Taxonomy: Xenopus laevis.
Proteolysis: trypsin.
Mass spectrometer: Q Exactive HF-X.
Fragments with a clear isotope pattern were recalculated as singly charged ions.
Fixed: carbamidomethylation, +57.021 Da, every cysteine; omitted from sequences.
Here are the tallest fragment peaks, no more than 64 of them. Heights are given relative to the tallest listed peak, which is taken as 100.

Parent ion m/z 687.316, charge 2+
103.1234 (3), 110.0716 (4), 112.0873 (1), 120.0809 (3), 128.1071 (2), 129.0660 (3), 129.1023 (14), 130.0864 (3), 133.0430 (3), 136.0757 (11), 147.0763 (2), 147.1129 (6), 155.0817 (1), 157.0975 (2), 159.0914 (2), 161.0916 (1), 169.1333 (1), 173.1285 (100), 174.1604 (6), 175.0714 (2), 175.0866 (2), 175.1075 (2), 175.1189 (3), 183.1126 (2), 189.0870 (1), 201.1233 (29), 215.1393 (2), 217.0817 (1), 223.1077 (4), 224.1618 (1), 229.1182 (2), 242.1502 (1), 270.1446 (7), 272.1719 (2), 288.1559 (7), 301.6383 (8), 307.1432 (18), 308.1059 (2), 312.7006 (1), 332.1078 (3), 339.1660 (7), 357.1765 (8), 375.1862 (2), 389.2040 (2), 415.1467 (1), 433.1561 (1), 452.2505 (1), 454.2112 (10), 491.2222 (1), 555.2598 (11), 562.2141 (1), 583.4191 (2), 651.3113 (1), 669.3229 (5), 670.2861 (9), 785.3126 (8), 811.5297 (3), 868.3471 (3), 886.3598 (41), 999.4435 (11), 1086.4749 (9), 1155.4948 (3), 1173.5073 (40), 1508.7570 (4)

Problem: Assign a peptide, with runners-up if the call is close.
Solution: SISSITDDTFCK
Reliability: 99%
Lower-ranked matches: none in contention

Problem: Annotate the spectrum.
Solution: 173.1285 = a2; 886.3598 = y7; 1173.5073 = y10; 201.1233 = b2; 307.1432 = y2; 129.1023 = y1-18; 999.4435 = y8; 555.2598 = y4; 454.2112 = y3; 1086.4749 = y9; 670.2861 = y5; 357.1765 = b4-18; 785.3126 = y6; 270.1446 = b3-18; 288.1559 = b3; 147.1129 = y1; 120.0809 = immonium F; 1155.4948 = y10-18; 133.0430 = immonium C(cam); 332.1078 = int. TDD; 130.0864 = y1-17; 868.3471 = y7-18; 175.0714 = int. SS; 375.1862 = b4; 147.0763 = int. SS-28; 308.1059 = int. FC; 215.1393 = int. IT; 389.2040 = int. SSIT; 183.1126 = b2-18; 491.2222 = y8-18(2+); 217.0817 = int. TD; 433.1561 = int. TDDT; 189.0870 = int. TD-28